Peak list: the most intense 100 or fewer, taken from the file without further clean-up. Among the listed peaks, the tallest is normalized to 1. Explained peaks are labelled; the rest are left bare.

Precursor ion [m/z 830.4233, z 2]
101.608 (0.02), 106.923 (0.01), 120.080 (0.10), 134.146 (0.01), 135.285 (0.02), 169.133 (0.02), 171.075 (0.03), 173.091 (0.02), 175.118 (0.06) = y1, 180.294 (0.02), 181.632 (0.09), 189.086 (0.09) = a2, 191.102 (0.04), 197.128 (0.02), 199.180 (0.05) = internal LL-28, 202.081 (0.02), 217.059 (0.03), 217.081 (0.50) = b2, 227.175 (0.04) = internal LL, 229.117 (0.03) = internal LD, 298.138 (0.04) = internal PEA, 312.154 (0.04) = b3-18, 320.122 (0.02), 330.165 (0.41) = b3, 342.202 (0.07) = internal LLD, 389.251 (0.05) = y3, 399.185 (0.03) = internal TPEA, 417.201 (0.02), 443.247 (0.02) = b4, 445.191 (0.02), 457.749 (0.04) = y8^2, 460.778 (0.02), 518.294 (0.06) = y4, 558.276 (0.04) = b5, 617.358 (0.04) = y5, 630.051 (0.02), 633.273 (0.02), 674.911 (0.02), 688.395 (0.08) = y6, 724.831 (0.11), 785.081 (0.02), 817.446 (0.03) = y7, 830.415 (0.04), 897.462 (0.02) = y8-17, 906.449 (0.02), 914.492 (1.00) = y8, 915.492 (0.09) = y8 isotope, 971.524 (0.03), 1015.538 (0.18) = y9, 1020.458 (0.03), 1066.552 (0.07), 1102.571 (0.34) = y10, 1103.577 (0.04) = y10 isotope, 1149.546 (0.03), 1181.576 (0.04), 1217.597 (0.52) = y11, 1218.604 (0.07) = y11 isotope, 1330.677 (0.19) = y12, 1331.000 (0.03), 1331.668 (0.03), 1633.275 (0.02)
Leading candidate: SELLDSTPEAVETLR
Match confidence: 99%
Theoretical neutral mass: 1658.8363 Da
Precursor mass error: -2.6 ppm
Matched intensity: 79%
Cleavage: one end was not made by the enzyme

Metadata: Source species: Arabidopsis thaliana. Enzyme: trypsin. Mass spectrometer Orbitrap Fusion, fragmentation HCD.